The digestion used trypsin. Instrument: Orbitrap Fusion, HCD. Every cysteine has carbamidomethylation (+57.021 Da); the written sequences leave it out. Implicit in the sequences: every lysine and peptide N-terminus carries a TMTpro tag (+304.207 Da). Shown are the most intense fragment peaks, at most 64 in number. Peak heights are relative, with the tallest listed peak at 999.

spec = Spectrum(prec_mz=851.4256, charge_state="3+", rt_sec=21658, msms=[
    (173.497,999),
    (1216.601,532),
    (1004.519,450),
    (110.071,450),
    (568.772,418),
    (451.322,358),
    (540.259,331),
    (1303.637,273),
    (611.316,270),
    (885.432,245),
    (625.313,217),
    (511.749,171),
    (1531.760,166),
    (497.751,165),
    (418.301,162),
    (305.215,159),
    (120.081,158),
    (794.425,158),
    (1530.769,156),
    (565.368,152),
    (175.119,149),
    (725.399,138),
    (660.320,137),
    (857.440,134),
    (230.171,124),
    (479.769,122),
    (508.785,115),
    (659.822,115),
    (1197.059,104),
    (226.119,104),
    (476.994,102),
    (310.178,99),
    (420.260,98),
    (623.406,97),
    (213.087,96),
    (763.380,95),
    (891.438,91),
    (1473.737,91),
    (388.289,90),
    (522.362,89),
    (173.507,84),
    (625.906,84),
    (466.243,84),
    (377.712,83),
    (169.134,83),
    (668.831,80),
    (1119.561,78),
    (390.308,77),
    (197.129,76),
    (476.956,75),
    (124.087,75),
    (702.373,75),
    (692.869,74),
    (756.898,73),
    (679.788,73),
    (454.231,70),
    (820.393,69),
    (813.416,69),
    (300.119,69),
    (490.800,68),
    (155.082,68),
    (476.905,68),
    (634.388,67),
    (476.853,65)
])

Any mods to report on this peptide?
No reportable modification.

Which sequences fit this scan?
#1 IFCCHGGLSPDLQSMEQIR - strong

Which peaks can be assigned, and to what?
ion	m/z
imm. H	110.071
imm. F	120.081
y1	175.119
int. PD	213.087
int. SPD	300.119
tag ion	305.215
a1	390.308
b1	418.301
int. PDLQ	454.231
b5(2+)	511.749
b6(2+)	540.259
b2	565.368
b7(2+)	568.772
b8(2+)	625.313
b9-H2O(2+)	659.822
b9-H2O(2+) iso1	660.320
b9(2+)	668.831
b3	725.399
y6	763.380
a4	857.440
b4	885.432
y7	891.438
y8	1004.519
y9	1119.561
y10	1216.601
y11	1303.637
y13	1473.737
y14	1530.769
y14 iso1	1531.760

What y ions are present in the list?
y1, y6, y7, y8, y9, y10, y11, y13 and y14.